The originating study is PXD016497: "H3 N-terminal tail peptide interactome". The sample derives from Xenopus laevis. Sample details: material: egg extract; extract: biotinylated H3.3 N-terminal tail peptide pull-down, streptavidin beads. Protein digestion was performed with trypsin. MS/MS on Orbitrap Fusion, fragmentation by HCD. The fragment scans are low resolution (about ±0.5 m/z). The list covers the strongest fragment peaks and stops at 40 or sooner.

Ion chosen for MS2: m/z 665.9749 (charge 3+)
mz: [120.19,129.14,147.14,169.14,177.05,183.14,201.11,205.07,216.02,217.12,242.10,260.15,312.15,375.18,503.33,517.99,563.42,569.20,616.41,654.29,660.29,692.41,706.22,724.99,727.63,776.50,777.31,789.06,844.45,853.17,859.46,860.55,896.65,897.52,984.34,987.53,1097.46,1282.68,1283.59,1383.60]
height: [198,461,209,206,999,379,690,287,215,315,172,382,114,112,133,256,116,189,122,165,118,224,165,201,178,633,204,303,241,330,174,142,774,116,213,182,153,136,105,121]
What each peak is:
- imm. F, 120.19
- y1-18, 129.14
- y1, 147.14
- a2, 201.11
- b3-18, 312.15
- y14^3+, 517.99
- b11-18^2+, 563.42
- y5, 569.20
- p-18^3+, 660.29
- y12^2+, 692.41
- y6, 706.22
- y13^2+, 727.63
- y14^2+, 776.50
- y7, 853.17
- y8, 984.34
- y9, 1097.46
- y11, 1282.68
- y11 13C, 1283.59
- y12, 1383.60
Peptide call: EVTDPATGQIMFHSYGDK
Conf.: very high
Other candidates: n/a
Mods: none | Chemical formula: C87H130N22O30S | Theoretical neutral mass: 1994.9044 Da | Precursor mass error: -0.8 ppm | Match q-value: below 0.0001 | Protein: acetyl-CoA carboxylase (LOC108715603, A0A1L8HZX3) | Residues: 1634-1651 | Protein's organism: Xenopus laevis | Order taken from the database: E1-D4, G8-Q9, S14-D17